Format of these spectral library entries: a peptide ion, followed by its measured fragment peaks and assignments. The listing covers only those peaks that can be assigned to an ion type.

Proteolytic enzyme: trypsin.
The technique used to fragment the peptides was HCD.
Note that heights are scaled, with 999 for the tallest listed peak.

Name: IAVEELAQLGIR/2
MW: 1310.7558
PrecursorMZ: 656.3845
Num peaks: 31
101.072 65 immonium Q
102.056 73 immonium E
143.118 132 AV-CO internal
157.134 343 a2
171.113 118 AV internal
175.119 220 y1
185.129 683 b2
201.124 172 VE-CO internal
215.139 99 EL-CO internal
229.119 211 VE internal
242.150 38 QL internal
243.134 41 EL internal
259.093 82 EE internal
284.197 118 b3
300.155 49 AVE internal
345.225 179 y3
354.165 55 EEL-H2O internal
358.161 106 VEE internal
372.177 67 EEL internal
429.198 57 AVEE internal
458.309 140 y4
542.283 65 b5
569.343 43 y5-NH3
586.368 201 y5
770.489 529 y7
881.521 51 y8-H2O
899.531 697 y8
1010.561 100 y9-H2O
1028.575 999 y9
1127.643 539 y10
1198.681 285 y11
Probability: 0.99

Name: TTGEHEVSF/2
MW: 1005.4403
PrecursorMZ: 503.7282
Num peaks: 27
102.055 83 immonium E
110.071 290 immonium H
120.081 999 immonium F
159.076 74 TG internal
166.087 991 y1
175.108 554 a2
185.093 93 b2-H2O
203.103 210 b2
235.108 91 y2-H2O
253.119 627 y2
267.109 224 EH internal
306.120 94 GEH-H2O internal
324.131 273 GEH internal
348.166 73 HEV-H2O internal
366.178 129 HEV internal
425.178 159 TGEH internal
453.174 492 GEHE internal
453.209 78 y8++
498.232 70 a5
508.213 61 b5-H2O
526.226 161 b5
627.278 102 a6
637.256 76 b6-H2O
655.268 459 b6
754.339 149 b7
804.354 148 y7
823.355 78 b8-H2O
Probability: 0.99

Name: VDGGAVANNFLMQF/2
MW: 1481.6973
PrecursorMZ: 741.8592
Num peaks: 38
101.071 322 immonium Q
104.053 774 immonium M
120.081 902 immonium F
166.087 379 y1
186.087 129 AN internal
187.108 85 a2
215.103 115 b2
217.137 96 LM-CO internal
229.094 74 NN internal
230.077 155 DGG internal
245.132 64 LM internal
260.107 538 MQ internal
262.119 57 NF internal
276.135 999 y2-H2O
277.119 793 y2-NH3
285.157 111 VAN internal
294.145 333 y2
300.130 107 ANN internal
301.114 503 DGGA internal
329.147 58 b4
372.188 142 a5
375.203 124 NFL internal
376.162 201 NNF internal
382.172 120 b5-H2O
400.183 406 b5
408.159 175 y3-NH3
425.186 75 y3
447.199 170 ANNF internal
489.245 64 NNFL internal
499.252 143 b6
570.288 74 b7
684.330 72 b8
781.346 175 b9-NH3
798.374 271 b9
928.413 142 b10-NH3
945.443 316 b10
1041.496 78 b11-NH3
1058.526 63 b11
Probability: 0.99